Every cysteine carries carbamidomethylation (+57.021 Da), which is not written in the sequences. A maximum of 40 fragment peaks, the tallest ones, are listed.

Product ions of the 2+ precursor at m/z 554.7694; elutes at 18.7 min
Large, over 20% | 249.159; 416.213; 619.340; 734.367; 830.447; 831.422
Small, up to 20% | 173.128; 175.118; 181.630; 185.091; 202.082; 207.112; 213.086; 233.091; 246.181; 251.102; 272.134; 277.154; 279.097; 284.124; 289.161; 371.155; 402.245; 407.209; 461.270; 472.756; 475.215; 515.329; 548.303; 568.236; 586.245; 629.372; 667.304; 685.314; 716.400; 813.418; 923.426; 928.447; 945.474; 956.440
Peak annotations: 175.12 -> y1+ +R, 289.16 -> y2+ +N, 402.25 -> y3+ +I, 515.33 -> y4+ +L, 629.37 -> y5+ +N, 716.40 -> y6+ +S, 830.45 -> y7+ +N, 945.47 -> y8+ +D, 279.10 -> b2+ +YD, 272.13 -> y2-NH3+, 813.42 -> y7-NH3+, 407.21 -> y7-NH3++, 928.45 -> y8-NH3+, 251.10 -> a2+
Proposed peptide: YDNSNLINR
Assignment confidence: 99%
Lower-ranked matches: none
Precursor mass error: -6.0 ppm | Intensity explained: 25% | From protein: Protein CCC1 (CCC1, P47818) | Position in protein: 173-181 | Species: Saccharomyces cerevisiae | Cleavage: one end was not made by the enzyme

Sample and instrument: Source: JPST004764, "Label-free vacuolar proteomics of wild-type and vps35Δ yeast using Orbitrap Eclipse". The sample under study is from Saccharomyces cerevisiae. The digestion used trypsin. Peptides were fragmented with HCD and the spectra were recorded on Orbitrap Eclipse.